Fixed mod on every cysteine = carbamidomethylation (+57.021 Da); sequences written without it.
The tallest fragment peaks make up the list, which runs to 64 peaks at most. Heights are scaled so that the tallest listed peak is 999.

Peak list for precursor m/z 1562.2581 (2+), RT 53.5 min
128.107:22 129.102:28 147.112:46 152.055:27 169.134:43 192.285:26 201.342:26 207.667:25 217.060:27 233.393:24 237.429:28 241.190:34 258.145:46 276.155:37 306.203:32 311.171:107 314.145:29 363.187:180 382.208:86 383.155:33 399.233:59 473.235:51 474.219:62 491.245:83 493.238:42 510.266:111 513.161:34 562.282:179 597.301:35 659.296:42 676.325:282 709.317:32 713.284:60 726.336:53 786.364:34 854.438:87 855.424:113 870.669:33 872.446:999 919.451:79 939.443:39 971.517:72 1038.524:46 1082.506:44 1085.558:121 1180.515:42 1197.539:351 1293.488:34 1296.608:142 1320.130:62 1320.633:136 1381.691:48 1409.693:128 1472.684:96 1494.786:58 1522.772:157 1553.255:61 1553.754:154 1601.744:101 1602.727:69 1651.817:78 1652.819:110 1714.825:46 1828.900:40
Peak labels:
147.112,y1 +K
276.155,y2 +E
363.187,y3 +S
491.245,y4 +Q
562.282,y5 +A
676.325,y6 +N
872.446,y8 +PV
971.517,y9 +V
1085.558,y10 +N
1472.684,y14
1601.744,y15 +E
1714.825,y16 +I
1320.130,y23 2+
919.451,b7
1082.506,b8 +Y
1197.539,b9 +D
1296.608,b10 +V
1409.693,b11 +L
1522.772,b12 +I
1651.817,b13 +E
129.102,y1-H2O
258.145,y2-H2O
473.235,y4-H2O
474.219,y4-NH3
659.296,y6-NH3
854.438,y8-H2O
855.424,y8-NH3
1180.515,b9-NH3
128.107,a1
241.190,a2
1381.691,a11
1494.786,a12
1553.255,parent-H2O 2+
1553.754,parent-NH3 2+
311.171,NVP internal
314.145,NAQ internal
382.208,PVNA internal
510.266,PVNAQ internal
597.301,PVNAQS internal
1320.633,y23 2+ M+1
1652.819,b13 M+1
Match: (ac)-IITDYRDYDVLIEGNTDNVPVNAQSEK
Assignment confidence: 0.90
Modified residues: acetylation on the N-terminus
Elemental formula: C135H211N35O50
Calculated monoisotopic mass: 3122.5044 Da
Mass error: -0.9 ppm
Share of listed intensity explained: 85%
Bonds covered: 17 of 26
Observed mass: 3122.502 Da
Order not fixed by the main ion series: I1-D4, Y5-D7, G14-D17, P20-V21

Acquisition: The sample is from Prevotella intermedia ATCC 25611 = DSM 20706. The sample: strain: ATCC 25611. Protease used: trypsin. Instrument of acquisition: Orbitrap Fusion Lumos.